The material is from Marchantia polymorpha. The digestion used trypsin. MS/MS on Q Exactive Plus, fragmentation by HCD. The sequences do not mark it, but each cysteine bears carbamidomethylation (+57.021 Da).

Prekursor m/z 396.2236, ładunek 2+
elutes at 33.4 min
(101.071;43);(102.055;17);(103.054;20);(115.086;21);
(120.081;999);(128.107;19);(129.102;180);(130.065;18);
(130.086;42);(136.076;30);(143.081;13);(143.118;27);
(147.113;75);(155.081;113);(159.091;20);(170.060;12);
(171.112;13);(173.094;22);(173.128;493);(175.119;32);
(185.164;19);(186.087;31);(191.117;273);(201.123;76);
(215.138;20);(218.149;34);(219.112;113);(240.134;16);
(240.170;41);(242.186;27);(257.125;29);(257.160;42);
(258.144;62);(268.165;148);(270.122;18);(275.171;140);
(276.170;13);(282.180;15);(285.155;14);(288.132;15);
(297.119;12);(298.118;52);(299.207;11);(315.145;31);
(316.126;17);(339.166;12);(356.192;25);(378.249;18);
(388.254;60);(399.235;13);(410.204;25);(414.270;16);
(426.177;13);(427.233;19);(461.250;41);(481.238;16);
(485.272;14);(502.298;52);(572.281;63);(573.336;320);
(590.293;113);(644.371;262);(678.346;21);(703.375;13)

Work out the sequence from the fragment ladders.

Neutral precursor mass: 790.433 Da, from m/z 396.2236 at charge 2+.

y series read C-terminus first; origin at water plus a proton (19.018):
y1 147.113: +128.095 = K
y2 218.149: +71.036 = A
y3 275.171: +57.022 = G
y4 388.254: +113.083 = L/I
y5 502.298: +114.044 = N
y6 573.336: +71.038 = A
y7 644.371: +71.035 = A
From the last y ion up to MH+: 147.07 = F

Record: peptide FAANLGAK, matched; mass 790.434 Da, calculated. Telling L from I takes more than these masses.

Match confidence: near certain, 99%
What each peak is: 115.086 = int. AA-CO | 120.081 = imm. F | 129.102 = y1-H2O | 130.086 = y1-NH3 | 143.081 = int. AA | 143.118 = int. LG-CO | 147.113 = y1 | 171.112 = int. LG | 186.087 = int. AN | 191.117 = a2 | 201.123 = y2-NH3 | 218.149 = y2 | 219.112 = b2 | 257.125 = int. AAN | 257.160 = y3-H2O | 258.144 = y3-NH3 | 275.171 = y3 | 285.155 = int. NLG | 356.192 = int. ANLG | 388.254 = y4 | 485.272 = y5-NH3 | 502.298 = y5 | 573.336 = y6 | 644.371 = y7